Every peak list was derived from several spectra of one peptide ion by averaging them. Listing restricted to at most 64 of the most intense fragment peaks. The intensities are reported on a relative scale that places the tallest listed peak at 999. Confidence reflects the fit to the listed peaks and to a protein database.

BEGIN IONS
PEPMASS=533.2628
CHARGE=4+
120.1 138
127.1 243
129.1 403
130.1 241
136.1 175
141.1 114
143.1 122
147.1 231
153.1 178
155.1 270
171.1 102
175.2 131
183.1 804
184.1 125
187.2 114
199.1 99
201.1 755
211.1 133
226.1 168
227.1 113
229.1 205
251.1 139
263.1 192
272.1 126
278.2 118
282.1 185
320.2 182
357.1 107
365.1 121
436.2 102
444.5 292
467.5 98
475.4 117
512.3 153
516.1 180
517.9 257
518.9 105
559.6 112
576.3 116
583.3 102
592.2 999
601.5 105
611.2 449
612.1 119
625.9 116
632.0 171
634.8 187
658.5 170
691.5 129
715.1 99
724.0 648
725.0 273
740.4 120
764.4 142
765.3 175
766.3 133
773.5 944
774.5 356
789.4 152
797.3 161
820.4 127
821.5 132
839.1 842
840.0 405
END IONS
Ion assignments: 147.1 y1 +K; 278.2 y2 +M; 365.1 y3 +S; 183.1 y3^2; 512.3 y4 +F; 740.4 y6 +VE; 797.3 y7 +G; 724.0 y12^2; 773.5 y13^2 +V; 839.1 y14^2 +M; 592.2 y15^3 +P; 611.2 y16^3 +G; 229.1 b2 +EV; 357.1 b4 +AG; 129.1 y1-H2O; 211.1 b2-H2O; 282.1 b3-H2O; 436.2 b5-H2O; 201.1 a2; 272.1 a3; 658.5 y11^2 or b12-H2O^2; 120.1 imm F
Potential peptides:
* EVAGPMVMRPQHGVEFSMK 0.99
Molecular formula: C92H148N26O26S3
Monoisotopic mass: 2129.0220 Da
Bond coverage: 12 of 18
Order taken from the database: E1-V2, M8-H12, V14-E15

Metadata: The specimen is from Zea mays. The spectra were recorded with HCD fragmentation. MS2 resolution: low (0.5 m/z tolerance).